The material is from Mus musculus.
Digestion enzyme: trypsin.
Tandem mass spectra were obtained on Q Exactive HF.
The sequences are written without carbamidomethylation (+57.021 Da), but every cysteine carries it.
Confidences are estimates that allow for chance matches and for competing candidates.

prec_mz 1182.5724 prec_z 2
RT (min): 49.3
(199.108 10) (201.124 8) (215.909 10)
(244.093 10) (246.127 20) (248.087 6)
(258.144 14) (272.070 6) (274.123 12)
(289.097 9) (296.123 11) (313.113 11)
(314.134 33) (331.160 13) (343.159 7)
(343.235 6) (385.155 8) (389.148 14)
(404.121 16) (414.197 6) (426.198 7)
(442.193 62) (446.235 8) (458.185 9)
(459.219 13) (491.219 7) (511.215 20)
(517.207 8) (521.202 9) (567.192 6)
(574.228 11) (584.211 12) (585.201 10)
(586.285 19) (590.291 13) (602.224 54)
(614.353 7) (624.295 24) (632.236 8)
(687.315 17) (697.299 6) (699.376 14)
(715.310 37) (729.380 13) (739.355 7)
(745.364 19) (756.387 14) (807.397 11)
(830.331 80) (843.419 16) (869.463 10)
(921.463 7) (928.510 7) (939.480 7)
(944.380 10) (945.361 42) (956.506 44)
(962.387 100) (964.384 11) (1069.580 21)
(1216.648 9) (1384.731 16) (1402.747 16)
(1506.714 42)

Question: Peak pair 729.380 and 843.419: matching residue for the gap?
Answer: The interval measures 114.039 and matches asparagine (N), residue mass 114.043.

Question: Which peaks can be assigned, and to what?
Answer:
y2 248.087
y4 521.202
y8 962.387
b2 201.124
b3 258.144
b6 614.353
b7 729.380
b8 843.419
b9 956.506
b10 1069.580
b11 1216.648
b13 1402.747
y3-H2O 343.159
y5-NH3 632.236
y8-H2O 944.380
y8-NH3 945.361
b9-NH3 939.480
b13-H2O 1384.731
a9 928.510
internal PTD-H2O 296.123
internal PTD 314.134
internal CID 389.148
internal DQC 404.121
internal PTDQ 442.193
internal DDNI 458.185
internal DQCI 517.207
internal PTDQC 602.224
internal PTDQCI 715.310

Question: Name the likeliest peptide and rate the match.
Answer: SLGLKDDNIIFSVPTDQCIDN (prob. 99%)

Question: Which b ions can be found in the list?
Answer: b2, b3, b6, b7, b8, b9, b10, b11 and b13.

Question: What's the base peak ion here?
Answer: Ion: y8. m/z: 962.387. Corresponds to the last 8 residues (PTDQCIDN), charge 1+.

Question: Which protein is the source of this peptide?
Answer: Neutrophil gelatinase-associated lipocalin (Lcn2, P11672), residues 180 to 200.